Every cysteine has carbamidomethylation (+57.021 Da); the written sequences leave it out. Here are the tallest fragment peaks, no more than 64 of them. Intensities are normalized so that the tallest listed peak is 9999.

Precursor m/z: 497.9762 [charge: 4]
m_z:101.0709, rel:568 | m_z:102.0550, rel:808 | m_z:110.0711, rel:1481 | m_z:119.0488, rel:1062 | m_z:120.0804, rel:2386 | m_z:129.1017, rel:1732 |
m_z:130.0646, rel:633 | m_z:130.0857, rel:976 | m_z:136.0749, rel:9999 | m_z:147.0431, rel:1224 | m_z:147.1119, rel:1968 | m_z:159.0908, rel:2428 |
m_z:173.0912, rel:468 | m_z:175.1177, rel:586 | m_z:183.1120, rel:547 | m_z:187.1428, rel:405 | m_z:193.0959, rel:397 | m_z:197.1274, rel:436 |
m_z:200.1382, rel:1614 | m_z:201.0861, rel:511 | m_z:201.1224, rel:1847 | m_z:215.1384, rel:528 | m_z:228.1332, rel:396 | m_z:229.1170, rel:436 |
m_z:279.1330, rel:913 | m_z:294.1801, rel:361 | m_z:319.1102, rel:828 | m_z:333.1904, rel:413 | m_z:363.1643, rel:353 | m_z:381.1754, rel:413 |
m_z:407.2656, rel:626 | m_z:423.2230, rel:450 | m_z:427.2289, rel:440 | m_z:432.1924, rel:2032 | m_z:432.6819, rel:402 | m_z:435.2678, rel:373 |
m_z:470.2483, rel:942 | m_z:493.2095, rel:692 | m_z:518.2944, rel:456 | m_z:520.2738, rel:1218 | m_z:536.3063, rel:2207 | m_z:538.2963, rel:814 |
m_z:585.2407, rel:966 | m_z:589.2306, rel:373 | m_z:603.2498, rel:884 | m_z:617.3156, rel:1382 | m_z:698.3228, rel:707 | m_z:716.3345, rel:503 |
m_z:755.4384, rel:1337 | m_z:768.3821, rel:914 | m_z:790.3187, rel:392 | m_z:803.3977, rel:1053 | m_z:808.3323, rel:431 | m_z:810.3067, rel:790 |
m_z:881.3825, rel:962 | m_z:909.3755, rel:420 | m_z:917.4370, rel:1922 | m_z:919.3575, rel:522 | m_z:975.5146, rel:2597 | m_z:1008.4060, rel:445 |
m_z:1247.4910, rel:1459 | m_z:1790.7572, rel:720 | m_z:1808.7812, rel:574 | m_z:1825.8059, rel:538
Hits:
* YGDNNHSQGVNWFHWK (high, 90%)
PTMs: none
Theoretical neutral mass: 1987.8714 Da
Precursor mass error: +2.2 ppm
Backbone bonds with an ion: 7 of 15
Organism: Homo sapiens
Residues whose order the peaks leave open: G2-V10
Annotated peaks:
mz,ion
101.0709,imm Q
110.0711,imm H
120.0804,imm F
129.1017,y1-H2O
130.0857,y1-NH3
136.0749,imm Y
147.1119,y1
159.0908,imm W
193.0959,a2
333.1904,y2
470.2483,y3
617.3156,y4
803.3977,y5
917.4370,y6
1808.7812,y15-NH3
1825.8059,y15

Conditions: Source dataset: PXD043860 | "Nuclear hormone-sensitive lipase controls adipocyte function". Sampled organism(s): Homo sapiens. Digestion was done with trypsin. Recorded on Q Exactive. Charge deconvolution was applied to those fragments whose charge was readable.